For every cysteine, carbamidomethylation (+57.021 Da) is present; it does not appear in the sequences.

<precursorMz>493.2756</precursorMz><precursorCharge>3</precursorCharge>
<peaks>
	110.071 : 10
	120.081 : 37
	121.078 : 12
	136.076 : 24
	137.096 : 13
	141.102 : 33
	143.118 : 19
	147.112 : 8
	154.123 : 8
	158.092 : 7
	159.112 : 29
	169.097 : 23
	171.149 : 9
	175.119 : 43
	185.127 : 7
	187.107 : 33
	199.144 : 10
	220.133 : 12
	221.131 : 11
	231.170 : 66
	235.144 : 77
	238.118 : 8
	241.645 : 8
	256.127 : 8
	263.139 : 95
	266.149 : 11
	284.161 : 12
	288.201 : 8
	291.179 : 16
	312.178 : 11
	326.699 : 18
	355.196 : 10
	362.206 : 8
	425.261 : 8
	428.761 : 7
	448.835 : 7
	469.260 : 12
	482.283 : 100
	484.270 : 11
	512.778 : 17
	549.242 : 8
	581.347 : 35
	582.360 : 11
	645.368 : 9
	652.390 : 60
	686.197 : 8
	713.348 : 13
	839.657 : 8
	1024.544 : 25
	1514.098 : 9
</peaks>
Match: APSVVSN[Deamidated]GIAVGLHR
ID confidence: high
Formula: C64H108N20O20
Calculated mass: 1476.8049 Da
Mass error: +0.1 ppm
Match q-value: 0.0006
Precursor neutral mass: 1476.805 Da
Peak identities:
- 175.119: y1
- 312.178: y2
- 425.261: y3
- 482.283: y4
- 241.645: y4++
- 581.347: y5
- 291.179: y5++
- 652.390: y6
- 326.699: y6++
- 469.260: y9++
- 1024.544: y10
- 512.778: y10++
- 169.097: b2
- 256.127: b3
- 355.196: b4
- 713.348: b8
- 158.092: y1-NH3
- 238.118: b3-H2O
- 141.102: a2
- 159.112: internal SV-CO
- 171.149: internal VV-CO
- 185.127: internal IA
- 187.107: internal SV
- 199.144: internal VV
- 266.149: internal PSV-H2O
- 284.161: internal PSV
- 110.071: H immonium

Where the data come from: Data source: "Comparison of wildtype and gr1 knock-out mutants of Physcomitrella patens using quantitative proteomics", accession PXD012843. Sample origin: Physcomitrium patens. Digestion was done with trypsin. MS2 spectra: HCD, acquired on Q Exactive.